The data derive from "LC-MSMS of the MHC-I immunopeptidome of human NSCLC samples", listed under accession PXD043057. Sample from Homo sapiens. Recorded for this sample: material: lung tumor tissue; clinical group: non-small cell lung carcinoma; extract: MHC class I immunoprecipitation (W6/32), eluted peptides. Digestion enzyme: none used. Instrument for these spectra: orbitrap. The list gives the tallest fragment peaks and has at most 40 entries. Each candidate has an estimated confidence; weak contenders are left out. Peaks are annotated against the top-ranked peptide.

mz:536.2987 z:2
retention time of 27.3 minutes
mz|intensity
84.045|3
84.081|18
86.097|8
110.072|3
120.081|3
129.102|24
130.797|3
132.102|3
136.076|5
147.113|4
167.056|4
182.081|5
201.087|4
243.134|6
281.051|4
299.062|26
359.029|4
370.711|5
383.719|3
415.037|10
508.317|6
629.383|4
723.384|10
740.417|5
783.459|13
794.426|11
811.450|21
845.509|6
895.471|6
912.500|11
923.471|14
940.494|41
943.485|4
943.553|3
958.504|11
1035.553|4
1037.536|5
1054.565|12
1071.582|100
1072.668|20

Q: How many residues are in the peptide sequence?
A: Residues: 9.

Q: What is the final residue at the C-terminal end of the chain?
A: It is leucine or isoleucine (L/I).

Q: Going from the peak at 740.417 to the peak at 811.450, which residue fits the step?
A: It works out to 71.033, which fits alanine (A) (residue mass 71.037).

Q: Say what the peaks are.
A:
ion	m/z
Imm-E-H2O	84.045
Imm-K-NH3	84.081
Imm-L/I	86.097
y1	132.102
y2-H2O	243.134
b6(2+)	370.711
b6-NH3	723.384
b6	740.417
a7	783.459
b7-NH3	794.426
b7	811.450
a8	912.500
b8-NH3	923.471
b8	940.494
y8	943.485
p	1071.582

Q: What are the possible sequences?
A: KARQQQAEL, high

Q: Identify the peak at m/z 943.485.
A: Ion: y8. m/z: 943.485. Corresponds to the last 8 residues (ARQQQAEL), charge 1+.

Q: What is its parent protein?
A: Protein Dr1 (DR1, Q01658), residues 128 to 136.

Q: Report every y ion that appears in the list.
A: y1 and y8.

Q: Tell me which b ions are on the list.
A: b6, b7 and b8.